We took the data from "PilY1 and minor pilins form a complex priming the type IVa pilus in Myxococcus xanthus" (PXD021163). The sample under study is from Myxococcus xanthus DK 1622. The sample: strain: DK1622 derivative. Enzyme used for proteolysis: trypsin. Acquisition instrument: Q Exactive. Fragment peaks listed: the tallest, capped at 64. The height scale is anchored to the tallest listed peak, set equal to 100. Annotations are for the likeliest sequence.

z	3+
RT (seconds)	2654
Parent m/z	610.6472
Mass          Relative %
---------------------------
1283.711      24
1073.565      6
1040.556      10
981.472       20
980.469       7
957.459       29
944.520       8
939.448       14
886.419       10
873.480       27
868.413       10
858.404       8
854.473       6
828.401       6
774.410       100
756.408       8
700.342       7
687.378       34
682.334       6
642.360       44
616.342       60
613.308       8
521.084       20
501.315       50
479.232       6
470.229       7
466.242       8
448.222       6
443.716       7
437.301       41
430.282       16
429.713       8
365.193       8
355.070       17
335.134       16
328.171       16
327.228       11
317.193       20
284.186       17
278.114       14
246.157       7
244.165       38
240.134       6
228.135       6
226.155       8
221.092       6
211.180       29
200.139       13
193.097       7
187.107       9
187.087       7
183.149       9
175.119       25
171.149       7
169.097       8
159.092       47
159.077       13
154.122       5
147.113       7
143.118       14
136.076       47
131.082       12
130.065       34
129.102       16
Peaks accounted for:
131.082,internal SA-CO
159.077,internal SA
159.092,W immonium
169.097,internal VS-H2O
175.119,y1
187.107,internal VS
200.139,a2
228.135,b2
246.157,y2
317.193,y3
365.193,b3
430.282,y4
443.716,b7²⁺
466.242,b4
470.229,b8-H2O²⁺
479.232,b8²⁺
501.315,y5
613.308,b5
616.342,y6
682.334,b6-H2O
687.378,y7
700.342,b6
756.408,y8-H2O
774.410,y8
828.401,b16²⁺
868.413,b7-H2O
873.480,y9
886.419,b7
939.448,b8-H2O
944.520,y10
957.459,b8
Peptide: VQHTFSWAVSADALAAR [near certain]
Mods: none
Chemical formula: C82H124N24O24
Calculated mass: 1828.9220 Da
Mass error: -1.2 ppm
Matched intensity: 52%
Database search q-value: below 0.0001
Protein match: Oligopeptide transporter, OPT family (MXAN_3356, Q1D720)
Protein's organism: Myxococcus xanthus
Stretches of unproven order: V1-Q2